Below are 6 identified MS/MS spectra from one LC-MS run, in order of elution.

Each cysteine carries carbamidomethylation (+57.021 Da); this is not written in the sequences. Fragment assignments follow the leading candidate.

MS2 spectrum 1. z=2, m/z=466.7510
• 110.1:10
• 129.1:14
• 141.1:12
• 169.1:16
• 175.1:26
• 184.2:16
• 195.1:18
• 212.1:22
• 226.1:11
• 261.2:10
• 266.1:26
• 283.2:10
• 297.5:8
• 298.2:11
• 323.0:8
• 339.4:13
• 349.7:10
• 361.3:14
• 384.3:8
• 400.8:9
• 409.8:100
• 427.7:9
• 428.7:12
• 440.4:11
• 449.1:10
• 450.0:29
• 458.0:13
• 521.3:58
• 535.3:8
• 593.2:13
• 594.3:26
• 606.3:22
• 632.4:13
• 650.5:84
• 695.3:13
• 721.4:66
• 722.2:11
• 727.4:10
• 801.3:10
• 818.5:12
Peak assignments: 409.8 -> y7 2+; 650.5 -> y5; 721.4 -> y6; 521.3 -> y4; 266.1 -> b3-NH3; 175.1 -> y1; 212.1 -> b2; 195.1 -> b2-NH3; 184.2 -> a2; 361.3 -> y6 2+; 458.0 -> precursor-H2O 2+; 818.5 -> y7; 722.2 -> y6 M+1; 261.2 -> y4 2+; 283.2 -> b3; 384.3 -> a4
Proposed sequence: NPAEAFKR (prob. 99%)
PTMs: none

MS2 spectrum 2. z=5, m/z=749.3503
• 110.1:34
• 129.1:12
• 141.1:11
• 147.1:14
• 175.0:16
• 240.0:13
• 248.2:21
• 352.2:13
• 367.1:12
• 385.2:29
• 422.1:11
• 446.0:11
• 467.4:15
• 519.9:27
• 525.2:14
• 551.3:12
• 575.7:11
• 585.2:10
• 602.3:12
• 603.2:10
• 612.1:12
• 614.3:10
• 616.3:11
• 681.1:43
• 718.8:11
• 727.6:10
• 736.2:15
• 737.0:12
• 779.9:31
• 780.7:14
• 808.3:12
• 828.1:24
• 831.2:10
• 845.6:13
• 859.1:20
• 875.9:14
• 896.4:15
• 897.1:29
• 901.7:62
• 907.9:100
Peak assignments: 907.9 -> y27 3+; 901.7 -> y8 or y27-H2O 3+; 110.1 -> Imm-H; 779.9 -> y15 2+; 385.2 -> y3; 519.9 -> y9 2+; 828.1 -> y24 3+; 248.2 -> y2; 175.0 -> b2; 147.1 -> y1; 808.3 -> b8; 129.1 -> y1-H2O; 422.1 -> b4
Proposed sequence: SSSCESLGSQPAAARPPSVDSLSSASTSHSENSVHTK (prob. 90%)
PTMs: only the fixed ones

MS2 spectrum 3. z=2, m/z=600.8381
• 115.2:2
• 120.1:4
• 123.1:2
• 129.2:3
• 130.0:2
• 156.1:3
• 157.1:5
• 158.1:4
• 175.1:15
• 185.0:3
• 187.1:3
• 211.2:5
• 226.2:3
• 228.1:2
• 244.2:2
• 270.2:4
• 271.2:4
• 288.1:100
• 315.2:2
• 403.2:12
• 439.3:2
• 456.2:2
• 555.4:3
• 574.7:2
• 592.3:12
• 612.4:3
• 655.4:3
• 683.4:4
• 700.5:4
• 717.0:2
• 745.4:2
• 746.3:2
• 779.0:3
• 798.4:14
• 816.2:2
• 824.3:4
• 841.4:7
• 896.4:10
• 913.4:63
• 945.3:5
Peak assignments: 288.1 -> y2; 913.4 -> b9; 175.1 -> y1; 798.4 -> b8; 403.2 -> y3; 896.4 -> b9-NH3; 841.4 -> y8-NH3; 157.1 -> y1-H2O; 270.2 -> y2-H2O; 683.4 -> b7; 555.4 -> b5; 655.4 -> a7; 612.4 -> b6; 129.2 -> a1; 745.4 -> y7; 228.1 -> a2; 456.2 -> b4; 315.2 -> a3; 439.3 -> b4-NH3
Proposed sequence: RVSLVGADDLR (prob. 99%)
PTMs: none

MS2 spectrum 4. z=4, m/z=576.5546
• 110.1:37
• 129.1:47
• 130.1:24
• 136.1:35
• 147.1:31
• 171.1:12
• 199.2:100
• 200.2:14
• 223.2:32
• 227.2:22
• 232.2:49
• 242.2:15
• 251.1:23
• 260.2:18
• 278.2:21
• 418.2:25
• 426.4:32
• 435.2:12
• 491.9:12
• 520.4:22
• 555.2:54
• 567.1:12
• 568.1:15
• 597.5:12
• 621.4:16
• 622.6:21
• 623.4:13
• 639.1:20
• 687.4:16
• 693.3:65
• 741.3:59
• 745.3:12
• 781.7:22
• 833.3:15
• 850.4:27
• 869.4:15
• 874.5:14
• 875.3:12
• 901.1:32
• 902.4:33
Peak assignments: 199.2 -> a2; 693.3 -> y17 3+; 129.1 -> y1-H2O; 110.1 -> Imm-H; 136.1 -> Imm-Y; 147.1 -> y1; 850.4 -> y14 2+; 781.7 -> y13 2+; 520.4 -> b13 3+; 227.2 -> b2; 260.2 -> y2; 242.2 -> y2-H2O; 874.5 -> y7; 745.3 -> y6; 567.1 -> y14 3+
Proposed sequence: LIYNTHMADEKLEKDEIIK (prob. 99%)
PTMs: none

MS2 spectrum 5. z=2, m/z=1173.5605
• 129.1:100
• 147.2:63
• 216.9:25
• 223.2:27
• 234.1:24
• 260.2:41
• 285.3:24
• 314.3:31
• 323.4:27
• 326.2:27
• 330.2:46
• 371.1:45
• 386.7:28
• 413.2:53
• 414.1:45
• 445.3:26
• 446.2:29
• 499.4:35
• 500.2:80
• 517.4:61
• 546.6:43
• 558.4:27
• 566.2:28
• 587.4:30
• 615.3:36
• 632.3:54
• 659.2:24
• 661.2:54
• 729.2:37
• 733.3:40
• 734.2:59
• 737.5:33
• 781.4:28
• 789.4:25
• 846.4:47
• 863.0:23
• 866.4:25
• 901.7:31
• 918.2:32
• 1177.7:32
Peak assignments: 129.1 -> y1-H2O; 500.2 -> b6-H2O; 147.2 -> y1; 517.4 -> y4; 734.2 -> b8; 632.3 -> y5; 413.2 -> b5-H2O; 846.4 -> y7; 330.2 -> b4; 260.2 -> y2; 733.3 -> y6; 1177.7 -> y10
Proposed sequence: GTGNTSTDGSYKPSFLTDQELK (prob. 90%)
PTMs: none

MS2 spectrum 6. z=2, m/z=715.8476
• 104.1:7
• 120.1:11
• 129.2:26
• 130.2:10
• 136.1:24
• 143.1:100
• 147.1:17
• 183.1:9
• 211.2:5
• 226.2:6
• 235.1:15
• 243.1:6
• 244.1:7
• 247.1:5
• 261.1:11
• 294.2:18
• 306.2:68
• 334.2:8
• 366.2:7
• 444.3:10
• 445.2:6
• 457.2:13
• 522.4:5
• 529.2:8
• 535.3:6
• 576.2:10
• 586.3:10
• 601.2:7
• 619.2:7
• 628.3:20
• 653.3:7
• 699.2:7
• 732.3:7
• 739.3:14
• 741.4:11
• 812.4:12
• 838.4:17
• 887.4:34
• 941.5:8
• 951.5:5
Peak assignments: 136.1 -> Imm-Y; 294.2 -> y2; 147.1 -> y1; 457.2 -> y3; 812.4 -> y6; 120.1 -> Imm-F; 586.3 -> y4; 334.2 -> a3; 941.5 -> y7; 619.2 -> b5; 601.2 -> b5-H2O; 732.3 -> b6; 699.2 -> y5; 535.3 -> y8 2+; 247.1 -> b2
Proposed sequence: MDDKELIEYFK (prob. 99%)
PTMs: none

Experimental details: Cell lysates digested, fractionated, analysed by LC-MS/MS on an Orbitrap Fusion Lumos. Peptides were generated by digestion with trypsin. Data acquired on Orbitrap Fusion Lumos. Fragments were measured at unit resolution, so match them within 0.5 m/z.